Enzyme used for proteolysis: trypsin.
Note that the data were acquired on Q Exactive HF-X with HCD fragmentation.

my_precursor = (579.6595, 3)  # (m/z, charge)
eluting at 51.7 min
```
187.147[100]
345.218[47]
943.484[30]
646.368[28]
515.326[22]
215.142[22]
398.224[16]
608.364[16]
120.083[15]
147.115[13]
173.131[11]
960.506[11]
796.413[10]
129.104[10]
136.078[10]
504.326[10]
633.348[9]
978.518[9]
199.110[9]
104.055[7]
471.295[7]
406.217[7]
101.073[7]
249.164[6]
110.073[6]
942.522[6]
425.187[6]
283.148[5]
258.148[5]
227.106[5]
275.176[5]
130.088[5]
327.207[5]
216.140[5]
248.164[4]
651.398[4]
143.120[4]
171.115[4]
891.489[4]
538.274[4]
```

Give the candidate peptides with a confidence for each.
IFHPIPEGSIMGIPTK
P(correct): 99%

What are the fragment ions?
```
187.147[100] [none]
345.218[47] [y3]
943.484[30] [none]
646.368[28] [y6]
515.326[22] [y5]
215.142[22] [none]
398.224[16] [b3]
608.364[16] [b5]
120.083[15] [F immonium]
147.115[13] [y1]
173.131[11] [none]
960.506[11] [b9-18]
796.413[10] [none]
129.104[10] [y1-18]
136.078[10] [none]
504.326[10] [none]
633.348[9] [none]
978.518[9] [b9]
199.110[9] [int PT]
104.055[7] [M immonium]
471.295[7] [none]
406.217[7] [none]
101.073[7] [none]
249.164[6] [y5-18^2+]
110.073[6] [H immonium]
942.522[6] [none]
425.187[6] [none]
283.148[5] [none]
258.148[5] [int GSI]
227.106[5] [int PE]
275.176[5] [none]
130.088[5] [y1-17]
327.207[5] [y3-18]
216.140[5] [none]
248.164[4] [y2]
651.398[4] [none]
143.120[4] [int GI-28]
171.115[4] [int GI]
891.489[4] [b8]
538.274[4] [none]
```